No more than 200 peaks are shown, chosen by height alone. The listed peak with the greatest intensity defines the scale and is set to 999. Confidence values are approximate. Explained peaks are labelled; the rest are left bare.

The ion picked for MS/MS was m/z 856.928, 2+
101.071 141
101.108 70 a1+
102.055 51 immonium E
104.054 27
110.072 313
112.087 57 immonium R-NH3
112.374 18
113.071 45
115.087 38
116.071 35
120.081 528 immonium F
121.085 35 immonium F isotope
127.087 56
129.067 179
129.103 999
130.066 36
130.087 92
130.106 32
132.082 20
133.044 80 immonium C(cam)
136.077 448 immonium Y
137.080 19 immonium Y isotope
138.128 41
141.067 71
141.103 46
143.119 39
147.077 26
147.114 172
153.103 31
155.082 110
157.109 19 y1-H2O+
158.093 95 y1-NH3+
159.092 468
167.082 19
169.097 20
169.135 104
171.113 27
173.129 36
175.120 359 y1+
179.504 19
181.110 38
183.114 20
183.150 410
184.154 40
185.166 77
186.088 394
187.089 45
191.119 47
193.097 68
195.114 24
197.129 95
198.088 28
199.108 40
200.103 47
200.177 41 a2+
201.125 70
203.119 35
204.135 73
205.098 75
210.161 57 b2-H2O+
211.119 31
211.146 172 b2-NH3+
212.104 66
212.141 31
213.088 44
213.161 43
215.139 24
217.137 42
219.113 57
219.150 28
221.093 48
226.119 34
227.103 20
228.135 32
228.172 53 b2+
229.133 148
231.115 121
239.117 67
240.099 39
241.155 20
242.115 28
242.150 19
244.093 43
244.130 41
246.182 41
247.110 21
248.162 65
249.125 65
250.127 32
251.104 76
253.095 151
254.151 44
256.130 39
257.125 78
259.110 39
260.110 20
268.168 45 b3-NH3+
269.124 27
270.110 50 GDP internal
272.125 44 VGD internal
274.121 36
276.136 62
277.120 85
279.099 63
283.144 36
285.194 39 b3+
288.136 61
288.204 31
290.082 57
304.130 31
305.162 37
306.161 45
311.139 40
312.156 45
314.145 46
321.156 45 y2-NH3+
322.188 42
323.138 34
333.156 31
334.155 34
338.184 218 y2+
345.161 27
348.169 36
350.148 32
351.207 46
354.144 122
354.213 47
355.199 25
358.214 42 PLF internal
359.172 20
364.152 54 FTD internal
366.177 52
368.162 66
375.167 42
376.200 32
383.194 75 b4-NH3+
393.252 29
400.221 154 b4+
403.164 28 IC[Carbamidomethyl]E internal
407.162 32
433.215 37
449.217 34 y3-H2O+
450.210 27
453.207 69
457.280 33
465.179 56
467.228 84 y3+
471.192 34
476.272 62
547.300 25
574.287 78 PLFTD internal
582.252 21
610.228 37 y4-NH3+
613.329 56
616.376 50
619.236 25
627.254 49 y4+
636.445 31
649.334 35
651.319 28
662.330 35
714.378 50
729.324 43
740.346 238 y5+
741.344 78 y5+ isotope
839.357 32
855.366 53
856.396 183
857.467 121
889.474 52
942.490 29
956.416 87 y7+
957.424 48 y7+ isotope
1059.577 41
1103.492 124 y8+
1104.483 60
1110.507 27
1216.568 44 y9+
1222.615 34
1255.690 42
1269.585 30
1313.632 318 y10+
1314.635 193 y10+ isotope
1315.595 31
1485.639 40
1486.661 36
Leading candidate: KVGDPLFTDIC[Carbamidomethyl]EYR - almost certain, 99%
Formula: C76H117N19O24S
Monoisotopic mass: 1711.8240 Da
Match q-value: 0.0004
Residues the ladder does not order: K1-V2, T8-D9

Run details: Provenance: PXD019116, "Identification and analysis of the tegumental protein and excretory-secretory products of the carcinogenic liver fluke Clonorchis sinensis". The study covers Rattus norvegicus and Clonorchis sinensis. Experimental condition: time: adult stage. Proteins were cut into peptides with trypsin. The spectra were recorded on LTQ Orbitrap Elite.